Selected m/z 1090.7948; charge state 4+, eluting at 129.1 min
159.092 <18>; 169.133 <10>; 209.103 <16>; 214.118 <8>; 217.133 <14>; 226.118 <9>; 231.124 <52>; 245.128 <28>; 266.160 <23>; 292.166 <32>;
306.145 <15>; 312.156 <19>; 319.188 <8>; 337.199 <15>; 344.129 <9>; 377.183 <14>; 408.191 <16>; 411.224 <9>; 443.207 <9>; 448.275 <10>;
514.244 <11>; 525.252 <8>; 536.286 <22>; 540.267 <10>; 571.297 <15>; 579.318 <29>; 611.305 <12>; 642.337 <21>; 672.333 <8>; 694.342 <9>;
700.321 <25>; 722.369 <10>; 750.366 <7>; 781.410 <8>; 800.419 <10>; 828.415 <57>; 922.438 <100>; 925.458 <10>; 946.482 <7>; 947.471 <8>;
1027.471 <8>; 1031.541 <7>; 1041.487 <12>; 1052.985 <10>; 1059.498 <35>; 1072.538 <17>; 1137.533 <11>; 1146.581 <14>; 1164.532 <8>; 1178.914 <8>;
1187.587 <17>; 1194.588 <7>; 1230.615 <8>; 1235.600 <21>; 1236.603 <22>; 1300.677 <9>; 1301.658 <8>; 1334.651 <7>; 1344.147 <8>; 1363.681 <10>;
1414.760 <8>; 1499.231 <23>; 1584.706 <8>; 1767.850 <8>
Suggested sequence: KHAAYAWPFYKPVDVEALGLHDYC[Carbamidomethyl]DIIKHPMDMSTIK, very likely
Molecular formula: C201H299N49O54S3
Calculated mass: 4359.1319 Da
Intensity explained: 73%
From protein: Bromodomain-containing protein 4 (BRD4, O60885)
Protein positions: 368-404
Species: Homo sapiens
Measured neutral mass: 4359.150 Da
Stretches of unproven order: K1-H2, A4-Y5, P12-L18, G19-I26, P30-M31, S34-K37
Fragment annotation:
- imm(W), 159.092
- HA internal, 209.103
- PF-CO internal, 217.133
- PF internal, 245.128
- b2, 266.160
- YK internal, 292.166
- AAY internal, 306.145
- PVD internal, 312.156
- b3-H2O, 319.188
- b3, 337.199
- PMD internal, 344.129
- AAYA internal, 377.183
- PFY internal, 408.191
- PVDV internal, 411.224
- HAAY internal, 443.207
- y4, 448.275
- PFYK internal, 536.286
- PVDVE internal, 540.267
- b5, 571.297
- y5, 579.318
- PVDVEA internal, 611.305
- b6, 642.337
- y6, 694.342
- b12-NH3^2, 722.369
- a7, 800.419
- b7, 828.415
- y8, 922.438
- b8, 925.458
- y9-H2O, 1041.487
- y9, 1059.498
- b9, 1072.538
- y19^2, 1137.533
- y10, 1187.587
- b10, 1235.600
- b10 13C, 1236.603
- y11, 1300.677
- y23-H2O^2, 1334.651
- b11, 1363.681
- y26^2, 1499.231

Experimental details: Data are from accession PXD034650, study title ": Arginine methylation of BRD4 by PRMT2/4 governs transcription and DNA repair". Sample species: Homo sapiens. Recorded for this sample: strain: HEK293T; material: Myc-BRD4 immunoprecipitate gel band; genotype: overexpression of Myc-BRD4. The protease here was trypsin. The instrument was Orbitrap Fusion Lumos, and the fragmentation method was HCD.